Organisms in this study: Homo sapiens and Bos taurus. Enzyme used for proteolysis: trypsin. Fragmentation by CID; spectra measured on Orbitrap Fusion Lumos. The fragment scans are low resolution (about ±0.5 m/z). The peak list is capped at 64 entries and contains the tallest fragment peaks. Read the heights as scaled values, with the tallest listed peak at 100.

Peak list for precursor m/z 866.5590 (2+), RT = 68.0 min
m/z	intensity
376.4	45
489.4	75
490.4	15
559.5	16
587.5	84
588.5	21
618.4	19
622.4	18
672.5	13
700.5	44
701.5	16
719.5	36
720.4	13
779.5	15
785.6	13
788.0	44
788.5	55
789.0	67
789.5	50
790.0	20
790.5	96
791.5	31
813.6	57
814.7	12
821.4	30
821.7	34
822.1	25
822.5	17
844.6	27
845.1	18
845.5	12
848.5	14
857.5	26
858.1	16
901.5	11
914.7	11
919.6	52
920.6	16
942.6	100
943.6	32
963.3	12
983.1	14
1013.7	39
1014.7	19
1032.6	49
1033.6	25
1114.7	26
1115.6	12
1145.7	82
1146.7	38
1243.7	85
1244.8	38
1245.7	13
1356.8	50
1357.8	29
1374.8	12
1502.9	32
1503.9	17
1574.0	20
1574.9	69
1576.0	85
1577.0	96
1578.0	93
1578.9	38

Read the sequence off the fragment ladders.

With a charge of 2+, the precursor at m/z 866.5590 amounts to 1731.103 Da as a neutral molecule.

Series: y; read from: C-terminus; start: water plus a proton (19.018):
y1 376.4: +357.4 = K(+229.16)
y2 489.4: +113.0 = L/I
y3 618.4: +129.0 = E
y4 719.5: +101.1 = T
y5 790.5: +71.0 = A
y6 919.6: +129.1 = E
y7 1032.6: +113.0 = L/I
y8 1145.7: +113.1 = L/I
From the final y ion to the full peptide (MH+): 586.4 = K(+229.16) with the terminal +229.16

b ladder, read from the N-terminal end, beginning with a proton (1.007):
b1 587.5: +586.5 = K(+229.16) with the terminal +229.16
b2 700.5: +113.0 = L/I
b3 813.6: +113.1 = L/I
b4 942.6: +129.0 = E
b5 1013.7: +71.1 = A
b6 1114.7: +101.0 = T
b7 1243.7: +129.0 = E
b8 1356.8: +113.1 = L/I
Step from the final b ion to the whole peptide (MH+ - H2O): 357.3 = K(+229.16)

The match is (tmt)-K(tmt)LLEATELK(tmt) (calculated mass 1731.111 Da). The mass differences alone cannot distinguish L from I.

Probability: 99%
Annotated peaks: 376.4 y1 | 489.4 y2 | 618.4 y3 | 719.5 y4 | 790.5 y5 | 919.6 y6 | 1032.6 y7 | 1145.7 y8 | 587.5 b1 | 700.5 b2 | 813.6 b3 | 942.6 b4 | 1013.7 b5 | 1114.7 b6 | 1243.7 b7 | 622.4 b7(2+) | 1356.8 b8 | 901.5 y6-H2O | 559.5 a1 | 672.5 a2 | 785.6 a3 | 857.5 prec-H2O(2+) | 490.4 y2 13C | 588.5 b1 13C | 701.5 b2 13C | 720.4 y4 13C | 791.5 y5 13C | 814.7 b3 13C | 920.6 y6 13C | 943.6 b4 13C | 1033.6 y7 13C | 1115.6 b6 13C | 1146.7 y8 13C | 1244.8 b7 13C | 1357.8 b8 13C